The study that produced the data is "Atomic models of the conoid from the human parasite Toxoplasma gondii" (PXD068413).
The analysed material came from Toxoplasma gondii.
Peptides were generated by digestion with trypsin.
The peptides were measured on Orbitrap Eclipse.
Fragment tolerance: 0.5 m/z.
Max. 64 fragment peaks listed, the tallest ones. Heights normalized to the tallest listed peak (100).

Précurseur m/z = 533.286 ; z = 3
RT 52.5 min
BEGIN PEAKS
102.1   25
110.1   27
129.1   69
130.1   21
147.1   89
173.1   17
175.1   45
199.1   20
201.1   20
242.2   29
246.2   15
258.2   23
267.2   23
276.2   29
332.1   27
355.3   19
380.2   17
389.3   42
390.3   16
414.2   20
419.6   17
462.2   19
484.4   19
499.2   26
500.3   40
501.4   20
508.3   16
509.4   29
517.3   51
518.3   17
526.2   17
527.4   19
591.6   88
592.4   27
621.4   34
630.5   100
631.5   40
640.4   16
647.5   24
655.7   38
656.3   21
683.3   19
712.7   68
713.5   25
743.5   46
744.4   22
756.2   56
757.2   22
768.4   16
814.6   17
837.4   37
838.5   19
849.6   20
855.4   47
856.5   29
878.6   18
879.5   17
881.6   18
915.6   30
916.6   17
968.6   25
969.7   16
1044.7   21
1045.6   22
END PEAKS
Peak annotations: imm. H 110.1 | y1-H2O 129.1 | y1 147.1 | b2 175.1 | y2-H2O 258.2 | y2 276.2 | y3 389.3 | y3 isotope 390.3 | y4-NH3 500.3 | y4 517.3 | y4 isotope 518.3 | prec-H2O+++ 527.4 | y10++ 591.6 | y5 630.5 | y5 isotope 631.5 | y11++ 655.7 | b6 683.3 | y12++ 712.7 | y6 743.5 | y6 isotope 744.4 | y13++ 756.2 | y7 814.6 | b8-H2O 837.4 | b8-H2O isotope 838.5 | b8 855.4 | b8 isotope 856.5 | y8 915.6 | y8 isotope 916.6 | b9 968.6 | b9 isotope 969.7 | y9 1044.7
ID: SSLEHETALLQIEK [0.99]
Modifications: none; Formula: C69H116N18O25; Calculated monoisotopic mass: 1596.8359 Da; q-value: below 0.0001; Protein: PH domain-containing protein (TGME49_208340, S8GKP6); Protein positions: 800-813; Organism: Toxoplasma gondii; Precursor neutral mass: 1596.836 Da; Residues the ladder does not order: none